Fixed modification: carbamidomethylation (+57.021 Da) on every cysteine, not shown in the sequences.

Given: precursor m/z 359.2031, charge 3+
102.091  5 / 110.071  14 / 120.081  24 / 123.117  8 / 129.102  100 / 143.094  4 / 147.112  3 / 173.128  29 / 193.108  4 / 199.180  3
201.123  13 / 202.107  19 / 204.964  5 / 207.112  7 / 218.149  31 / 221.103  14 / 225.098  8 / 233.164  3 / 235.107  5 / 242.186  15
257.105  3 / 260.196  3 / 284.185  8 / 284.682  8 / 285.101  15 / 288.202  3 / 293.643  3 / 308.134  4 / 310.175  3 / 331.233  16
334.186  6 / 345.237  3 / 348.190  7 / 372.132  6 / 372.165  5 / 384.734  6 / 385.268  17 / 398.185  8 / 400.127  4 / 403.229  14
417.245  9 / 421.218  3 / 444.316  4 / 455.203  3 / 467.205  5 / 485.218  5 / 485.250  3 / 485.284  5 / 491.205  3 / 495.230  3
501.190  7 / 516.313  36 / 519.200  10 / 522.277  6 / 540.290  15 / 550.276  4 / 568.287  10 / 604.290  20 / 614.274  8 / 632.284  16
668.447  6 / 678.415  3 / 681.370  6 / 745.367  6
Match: LM(ox)HSFILKA
Confidence: 99%
Precursor error: -2.0 ppm | Bonds covered: 5 of 8 | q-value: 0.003 | Protein: Dynein light chain roadblock-type 1 (DYNLRB1, Q9NP97) | Precursor neutral mass: 1074.587 Da
Peak annotations: 218.149 -> y2; 331.233 -> y3; 444.316 -> y4; 678.415 -> y6; 398.185 -> b3; 485.218 -> b4; 632.284 -> b5; 745.367 -> b6; 201.123 -> y2-17; 334.186 -> b3-64; 421.218 -> b4-64; 467.205 -> b4-18; 568.287 -> b5-64; 614.274 -> b5-18; 681.370 -> b6-64; 604.290 -> a5; 348.190 -> SFI internal; 372.132 -> M(ox)HS internal; 372.165 -> HSF internal; 485.250 -> HSFI internal; 519.200 -> M(ox)HSF internal; 110.071 -> imm. H; 120.081 -> imm. F

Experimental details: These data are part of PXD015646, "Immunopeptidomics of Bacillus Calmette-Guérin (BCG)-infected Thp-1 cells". Sample details: organism: Homo sapiens infected with Mycobacterium bovis BCG; strain: THP-1; material: macrophage-like cells (PMA-differentiated); treatment: infection with BCG-GFP; extract: HLA class I-bound peptides (W6/32 immunoprecipitation); fraction: pooled even HPLC fractions. Prep note: protease digestion skipped. Which instrument? Orbitrap Fusion Lumos.